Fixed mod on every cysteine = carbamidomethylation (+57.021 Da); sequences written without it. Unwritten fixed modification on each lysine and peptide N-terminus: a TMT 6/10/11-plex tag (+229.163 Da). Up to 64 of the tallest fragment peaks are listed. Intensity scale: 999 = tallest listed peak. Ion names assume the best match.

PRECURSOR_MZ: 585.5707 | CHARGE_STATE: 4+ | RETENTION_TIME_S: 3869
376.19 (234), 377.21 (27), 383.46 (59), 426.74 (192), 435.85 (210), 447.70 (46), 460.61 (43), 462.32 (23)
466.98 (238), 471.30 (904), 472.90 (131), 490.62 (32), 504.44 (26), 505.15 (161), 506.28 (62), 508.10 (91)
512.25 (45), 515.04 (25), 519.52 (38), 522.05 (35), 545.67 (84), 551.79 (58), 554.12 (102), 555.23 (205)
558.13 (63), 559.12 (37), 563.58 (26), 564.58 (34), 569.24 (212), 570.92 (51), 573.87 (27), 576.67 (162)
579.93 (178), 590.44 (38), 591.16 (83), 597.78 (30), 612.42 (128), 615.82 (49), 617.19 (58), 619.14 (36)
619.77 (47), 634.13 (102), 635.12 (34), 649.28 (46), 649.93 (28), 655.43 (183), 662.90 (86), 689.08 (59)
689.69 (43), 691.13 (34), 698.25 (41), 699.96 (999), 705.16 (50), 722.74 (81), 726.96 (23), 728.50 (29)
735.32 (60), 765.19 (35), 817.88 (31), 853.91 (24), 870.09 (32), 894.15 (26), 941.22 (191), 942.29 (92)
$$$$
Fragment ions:
m/z 376.19: y1
m/z 505.15: y2
m/z 634.13: y3
m/z 705.16: y4
m/z 472.90: y7(2+)
m/z 508.10: y8(2+)
m/z 699.96: y13(2+)
m/z 735.32: y14(2+)
m/z 558.13: b4
m/z 655.43: b5
m/z 941.22: b9
m/z 471.30: b9(2+)
m/z 555.23: b11(2+)
m/z 591.16: b12(2+)
m/z 662.90: b14(2+)
m/z 377.21: y1 13C
m/z 506.28: y2 13C
m/z 635.12: y3 13C
m/z 942.29: b9 13C
Rank 1: VSAAPGSAAPAAGSAPAAAEEK [confident]
Molecular formula: C95[13C]8H169N25[15N]2O34 | Calculated monoisotopic mass: 2338.2534 Da | Error: +0.1 ppm | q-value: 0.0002 | Precursor neutral mass: 2338.254 Da | Termini: one end was not made by the enzyme | Residues the ladder does not order: V1-A4, G6-A8, P10-A11, G13-S14, P16-A18

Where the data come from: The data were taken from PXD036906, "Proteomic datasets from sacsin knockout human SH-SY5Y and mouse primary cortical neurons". Sampled organism(s): Mus musculus. The sample was digested using trypsin. MS2 fragmentation method: CID. Low-resolution MS/MS; allow 0.5 m/z on fragment masses.